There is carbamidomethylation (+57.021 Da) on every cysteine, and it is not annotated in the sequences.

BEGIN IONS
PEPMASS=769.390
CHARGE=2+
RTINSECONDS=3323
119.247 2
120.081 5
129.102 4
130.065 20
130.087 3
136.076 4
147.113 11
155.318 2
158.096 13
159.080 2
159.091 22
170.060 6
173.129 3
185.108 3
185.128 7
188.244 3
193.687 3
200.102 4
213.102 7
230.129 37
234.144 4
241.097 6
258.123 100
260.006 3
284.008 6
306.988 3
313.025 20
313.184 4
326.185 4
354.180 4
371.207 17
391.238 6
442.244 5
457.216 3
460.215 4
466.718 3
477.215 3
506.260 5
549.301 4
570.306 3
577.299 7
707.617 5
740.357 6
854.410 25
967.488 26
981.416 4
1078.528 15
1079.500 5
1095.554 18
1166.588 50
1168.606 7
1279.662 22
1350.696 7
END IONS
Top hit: WAIAQLNYADMLK as its M+1 isotope
Estimated probability: 90%
Modified residues: none | Formula: C71H109N17O19S | Theoretical neutral mass: 1535.7806 Da | Matched intensity: 72% | Bond coverage: 11 of 12 | Measured neutral mass: 1536.765 Da (M+1 peak) | Order not fixed by the main ion series: M11-L12
Annotation: y1-H2O = 129.10; y1-NH3 = 130.09; imm(Y) = 136.08; y1 = 147.11; imm(W) = 159.09; internal-AI = 185.13; internal-AQ = 200.10; a2 = 230.13; b2 = 258.12; internal-IAQ = 313.18; b3 = 371.21; y3 = 391.24; b4 = 442.24; y4 = 506.26; b5 = 570.31; y5 = 577.30; y6 = 740.36; y7 = 854.41; y8 = 967.49; y9-NH3 = 1078.53; y9 = 1095.55; y10 = 1166.59; y11 = 1279.66; y12 = 1350.70

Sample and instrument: The sample originates from Homo sapiens. The peptides come from proteins digested with trypsin. Fragmentation used: HCD.